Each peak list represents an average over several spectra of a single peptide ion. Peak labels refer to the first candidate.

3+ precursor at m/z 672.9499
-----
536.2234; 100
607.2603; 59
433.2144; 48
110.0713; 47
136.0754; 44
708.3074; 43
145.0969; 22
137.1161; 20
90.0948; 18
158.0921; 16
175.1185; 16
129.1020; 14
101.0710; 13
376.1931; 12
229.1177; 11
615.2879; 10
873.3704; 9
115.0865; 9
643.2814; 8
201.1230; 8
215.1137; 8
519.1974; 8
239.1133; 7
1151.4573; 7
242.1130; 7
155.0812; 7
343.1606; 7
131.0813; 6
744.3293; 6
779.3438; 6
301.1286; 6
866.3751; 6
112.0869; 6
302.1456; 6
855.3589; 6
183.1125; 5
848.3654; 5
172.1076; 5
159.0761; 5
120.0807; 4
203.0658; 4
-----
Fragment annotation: y1 (175.12) | y4 (376.19) | y5 (433.21) | y6 (536.22) | y7 (607.26) | y8 (708.31) | y9 (779.34) | y10 (866.38) | b2 (229.12) | b3 (343.16) | b5 (643.28) | b6 (744.33) | b7 (873.37) | b9 (1151.46) | y1-17 (158.09) | y2-17 (215.11) | y3-17 (302.15) | y6-17 (519.20) | y10-18 (848.37) | b7-18 (855.36) | a2 (201.12) | a5 (615.29) | internal-SA-28 (131.08) | internal-SA (159.08) | internal-DS (203.07) | internal-HT (239.11) | internal-YH (301.13) | imm(H) (110.07) | imm(R-17) (112.09) | imm(Y) (136.08)
Plausible peptides:
  LDNYHTEYDSATACGGSGR | 99%
Formula: C82H121N25O33S
Calculated mass: 2015.8279 Da
Intensity explained: 81%
Backbone bonds with an ion: 13 of 18
Protein: Catecholate siderophore receptor Fiu (fiu, P75780)
Position in protein: 468-486
Order not shown by the fragments: L1-D2, Y4-H5, Y8-D9, G16-G18

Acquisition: organism=Escherichia coli. Note that fragmentation was by HCD.